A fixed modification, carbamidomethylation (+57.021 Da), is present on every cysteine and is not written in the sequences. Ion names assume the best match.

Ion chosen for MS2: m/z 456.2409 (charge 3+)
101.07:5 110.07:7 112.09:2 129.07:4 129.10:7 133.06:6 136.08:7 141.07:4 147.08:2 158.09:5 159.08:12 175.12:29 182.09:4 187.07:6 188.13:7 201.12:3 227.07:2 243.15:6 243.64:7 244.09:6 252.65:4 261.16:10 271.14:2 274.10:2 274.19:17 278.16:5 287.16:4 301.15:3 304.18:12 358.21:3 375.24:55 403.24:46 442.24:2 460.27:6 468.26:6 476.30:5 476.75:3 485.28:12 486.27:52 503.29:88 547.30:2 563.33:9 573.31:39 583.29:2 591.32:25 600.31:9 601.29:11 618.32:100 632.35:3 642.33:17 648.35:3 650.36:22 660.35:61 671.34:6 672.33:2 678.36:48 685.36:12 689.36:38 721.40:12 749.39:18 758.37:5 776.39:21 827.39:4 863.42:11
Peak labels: Q immonium at 101.07, R-NH3 immonium at 112.09, SA-H2O internal at 141.07, y1-NH3+ at 158.09, SA internal at 159.08, y1+ at 175.12, AD internal at 187.07, VT internal at 201.12, y4-H2O++ at 243.15, b4-H2O++ at 243.64, DQ internal at 244.09, b4++ at 252.65, SAD internal at 274.10, y2+ at 274.19, b5-H2O++ at 287.16, y5-NH3++ at 301.15, b2+ at 304.18, y3+ at 375.24, b3+ at 403.24, y4-H2O+ at 485.28, y4+ at 503.29, a5+ at 563.33, b5-H2O+ at 573.31, b5+ at 591.32, y5-H2O+ at 600.31, y5-NH3+ at 601.29, y5+ at 618.32, a6+ at 650.36, b6-H2O+ at 660.35, y6-H2O+ at 671.34, y6-NH3+ at 672.33, b6+ at 678.36, y6+ at 689.36, a7+ at 721.40, b7+ at 749.39, y7-H2O+ at 758.37, y7+ at 776.39, y8+ at 863.42
Hits:
1) RFVTSSADQTVR (prob. 0.99)
Modifications: none; Calculated mass: 1365.7001 Da; Mass error: +0.6 ppm; Matched intensity: 81%; Backbone bonds with an ion: 10 of 11; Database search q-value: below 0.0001; From protein: Anaphase-promoting complex subunit 4-like WD40 domain-containing protein (SMACR_06119, A0A8S8ZWC2); Residues: 246-257; Measured neutral mass: 1365.701 Da; Residues whose order the peaks leave open: R1-F2

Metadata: The sample was taken from Sordaria macrospora. Cleaved with trypsin.